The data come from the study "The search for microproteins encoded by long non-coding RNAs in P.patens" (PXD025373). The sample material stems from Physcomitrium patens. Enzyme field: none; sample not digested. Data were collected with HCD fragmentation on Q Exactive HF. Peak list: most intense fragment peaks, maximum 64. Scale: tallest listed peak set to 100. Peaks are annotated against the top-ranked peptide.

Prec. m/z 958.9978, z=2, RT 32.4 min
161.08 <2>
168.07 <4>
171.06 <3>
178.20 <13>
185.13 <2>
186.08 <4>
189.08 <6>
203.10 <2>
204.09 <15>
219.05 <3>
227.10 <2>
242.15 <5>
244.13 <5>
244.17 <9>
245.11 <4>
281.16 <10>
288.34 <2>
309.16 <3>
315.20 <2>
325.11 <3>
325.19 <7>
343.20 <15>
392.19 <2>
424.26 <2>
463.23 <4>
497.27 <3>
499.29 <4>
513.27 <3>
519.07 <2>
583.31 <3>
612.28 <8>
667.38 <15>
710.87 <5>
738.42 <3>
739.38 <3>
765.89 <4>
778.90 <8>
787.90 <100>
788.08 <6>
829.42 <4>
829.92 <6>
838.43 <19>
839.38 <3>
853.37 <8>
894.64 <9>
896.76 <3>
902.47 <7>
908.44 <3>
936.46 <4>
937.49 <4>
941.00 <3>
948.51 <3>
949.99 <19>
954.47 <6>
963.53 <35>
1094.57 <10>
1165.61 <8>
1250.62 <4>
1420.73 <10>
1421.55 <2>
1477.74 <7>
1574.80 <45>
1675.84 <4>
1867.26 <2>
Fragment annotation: 244.17: y2 +PK; 499.29: y5 +GPT; 667.38: y7 +PA; 738.42: y8 +A; 963.53: y10 +PQ; 1094.57: y11 +M; 1165.61: y12 +A; 583.31: y12(2+); 1420.73: y15 +PGT; 710.87: y15(2+); 1477.74: y16 +G; 739.38: y16(2+); 1574.80: y17 +P; 787.90: y17(2+); 1675.84: y18 +T; 838.43: y18(2+); 902.47: y19(2+) +K; 242.15: b2 +(ac)-AK; 343.20: b3 +T; 497.27: b5 +PG; 954.47: b10; 1250.62: b13 +PQA; 424.26: y4-H2O; 778.90: y17-H2O(2+); 829.42: y18-H2O(2+); 325.19: b3-H2O; 936.46: b10-H2O; 315.20: a3; 949.99: p-H2O(2+); 309.16: int. PGPG; 829.92: y18-H2O(2+) iso1
Match: (ac)-AKTPGPGTAMPQAPAGPTPK (prob. 98%)
PTMs: acetylation on the N-terminus | Elemental formula: C84H137N23O26S | Monoisotopic mass: 1915.9826 Da | Intensity explained: 71% | Bonds covered: 12 of 19 | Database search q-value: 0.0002 | Observed mass: 1915.981 Da